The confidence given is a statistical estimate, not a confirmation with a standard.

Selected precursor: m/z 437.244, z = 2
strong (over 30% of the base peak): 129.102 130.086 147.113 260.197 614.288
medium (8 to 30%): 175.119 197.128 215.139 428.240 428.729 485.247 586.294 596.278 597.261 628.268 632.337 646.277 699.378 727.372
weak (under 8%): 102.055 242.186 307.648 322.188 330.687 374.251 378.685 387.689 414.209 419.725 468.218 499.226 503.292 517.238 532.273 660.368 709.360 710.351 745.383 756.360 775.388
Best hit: QREAELK (confidence 98%)
Modifications: none
Elemental formula: C36H64N12O13
Calculated mass: 872.4716 Da
Explained intensity: 75%
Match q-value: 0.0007
Protein match: Ankyrin repeat domain-containing protein 1 (ANKRD1, Q15327)
Position in protein: 65-71
Taxon: Homo sapiens
Precursor neutral mass: 872.473 Da
Stretches of unproven order: Q1-E3
Peaks accounted for:
102.055 E immonium
129.102 y1-H2O+
130.086 y1-NH3+
147.113 y1+
242.186 y2-H2O+
260.197 y2+
307.648 b5++
414.209 b3+
428.240 p-H2O++
428.729 p-NH3++
468.218 b4-NH3+
485.247 b4+
586.294 a5+
596.278 b5-H2O+
597.261 b5-NH3+
614.288 b5+
699.378 a6+
709.360 b6-H2O+
710.351 b6-NH3+
727.372 b6+

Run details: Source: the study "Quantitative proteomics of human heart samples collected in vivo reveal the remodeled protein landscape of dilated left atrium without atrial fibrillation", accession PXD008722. In terms of species, the sample is from Homo sapiens. Experimental condition: material: right atrium biopsy; clinical group: mitral valve regurgitation; fraction: 5. Protease: trypsin. Instrument and fragmentation method: Q Exactive, HCD.